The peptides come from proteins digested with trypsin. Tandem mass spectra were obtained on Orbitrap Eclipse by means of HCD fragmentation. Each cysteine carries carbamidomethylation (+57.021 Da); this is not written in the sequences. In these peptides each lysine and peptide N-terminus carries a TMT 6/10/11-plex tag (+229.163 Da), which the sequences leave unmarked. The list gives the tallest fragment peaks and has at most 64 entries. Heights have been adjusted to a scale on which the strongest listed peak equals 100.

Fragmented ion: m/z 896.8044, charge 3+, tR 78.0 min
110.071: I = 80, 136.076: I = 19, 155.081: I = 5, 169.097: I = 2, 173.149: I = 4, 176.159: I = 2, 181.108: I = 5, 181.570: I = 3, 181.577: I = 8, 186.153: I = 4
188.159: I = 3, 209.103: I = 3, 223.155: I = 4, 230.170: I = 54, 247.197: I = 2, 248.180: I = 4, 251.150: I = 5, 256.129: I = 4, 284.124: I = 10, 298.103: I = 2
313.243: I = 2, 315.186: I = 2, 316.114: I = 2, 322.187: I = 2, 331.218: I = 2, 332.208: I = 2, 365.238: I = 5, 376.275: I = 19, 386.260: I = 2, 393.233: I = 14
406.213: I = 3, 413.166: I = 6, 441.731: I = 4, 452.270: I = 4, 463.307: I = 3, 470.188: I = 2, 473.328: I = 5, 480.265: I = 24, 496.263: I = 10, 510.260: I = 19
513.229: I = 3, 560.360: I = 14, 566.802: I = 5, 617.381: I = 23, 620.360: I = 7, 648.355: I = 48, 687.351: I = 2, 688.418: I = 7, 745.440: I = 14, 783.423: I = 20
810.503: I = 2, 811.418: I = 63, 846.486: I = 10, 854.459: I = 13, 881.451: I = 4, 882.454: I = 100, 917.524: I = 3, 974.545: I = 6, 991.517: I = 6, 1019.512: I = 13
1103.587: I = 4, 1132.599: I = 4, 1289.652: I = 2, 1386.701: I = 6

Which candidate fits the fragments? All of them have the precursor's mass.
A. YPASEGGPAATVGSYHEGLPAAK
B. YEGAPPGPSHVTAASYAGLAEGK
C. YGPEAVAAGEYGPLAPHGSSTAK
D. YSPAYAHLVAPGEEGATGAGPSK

YSPAYAHLVAPGEEGATGAGPSK, choice D.

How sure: 0.99
Explained peaks: 110.071 = Imm-H, 136.076 = Imm-Y, 155.081 = PG internal, 169.097 = PA internal, 181.108 = AH-CO internal, 209.103 = AH internal, 223.155 = y2-H2O++, 230.170 = whole tag, 251.150 = HL internal, 256.129 = SPA internal, 284.124 = PGE internal, 298.103 = GEE-H2O internal, 316.114 = GEE internal, 322.187 = AHL internal, 365.238 = a1+, 376.275 = y1+, 393.233 = b1+, 413.166 = PGEE internal, 452.270 = a2+, 463.307 = y2+, 470.188 = PGEEG internal, 480.265 = b2+, 510.260 = b7++, 560.360 = y3+, 566.802 = b8++, 617.381 = y4+, 620.360 = a4+, 648.355 = b4+, 688.418 = y5+, 745.440 = y6+, 783.423 = a5+, 811.418 = b5+, 846.486 = y7+, 854.459 = a6+, 882.454 = b6+, 917.524 = y8+, 974.545 = y9+, 991.517 = a7+, 1019.512 = b7+, 1103.587 = y10+, 1132.599 = b8+, 1289.652 = y12+, 1386.701 = y13+